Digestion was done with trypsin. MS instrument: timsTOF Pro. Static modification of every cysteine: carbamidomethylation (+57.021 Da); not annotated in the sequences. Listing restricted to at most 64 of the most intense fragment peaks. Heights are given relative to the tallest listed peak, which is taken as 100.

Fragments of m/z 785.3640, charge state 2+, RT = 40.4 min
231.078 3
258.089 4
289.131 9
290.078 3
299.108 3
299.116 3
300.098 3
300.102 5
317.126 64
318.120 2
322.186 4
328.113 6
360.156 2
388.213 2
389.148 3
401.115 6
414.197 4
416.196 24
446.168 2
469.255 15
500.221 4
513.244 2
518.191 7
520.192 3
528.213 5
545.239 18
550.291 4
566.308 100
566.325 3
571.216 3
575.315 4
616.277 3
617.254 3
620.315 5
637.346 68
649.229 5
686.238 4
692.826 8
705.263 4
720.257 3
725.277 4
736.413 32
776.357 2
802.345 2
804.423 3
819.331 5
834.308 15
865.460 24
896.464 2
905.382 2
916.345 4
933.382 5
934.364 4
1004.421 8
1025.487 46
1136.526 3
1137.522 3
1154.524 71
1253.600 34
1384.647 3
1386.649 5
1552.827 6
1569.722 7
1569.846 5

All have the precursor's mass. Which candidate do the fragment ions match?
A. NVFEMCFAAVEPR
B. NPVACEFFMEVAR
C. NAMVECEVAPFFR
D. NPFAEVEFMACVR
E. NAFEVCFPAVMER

C, which is NAMVECEVAPFFR.

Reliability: secure, 99%
Fragment ions: 322.186 is y2; 469.255 is y3; 566.308 is y4; 637.346 is y5; 736.413 is y6; 865.460 is y7; 1025.487 is y8; 513.244 is y8²⁺; 1154.524 is y9; 1253.600 is y10; 1384.647 is y11; 692.826 is y11²⁺; 317.126 is b3; 416.196 is b4; 545.239 is b5; 705.263 is b6; 834.308 is b7; 933.382 is b8; 1004.421 is b9; 620.315 is y5-NH3; 1136.526 is y9-H2O; 1137.522 is y9-NH3; 299.116 is b3-H2O; 300.102 is b3-NH3; 528.213 is b5-NH3; 916.345 is b8-NH3; 289.131 is a3; 905.382 is a8; 776.357 is p-H2O²⁺; 1569.722 is p; 290.078 is int. EC; 360.156 is int. MVE; 389.148 is int. VEC; 518.191 is int. VECE; 520.192 is int. MVEC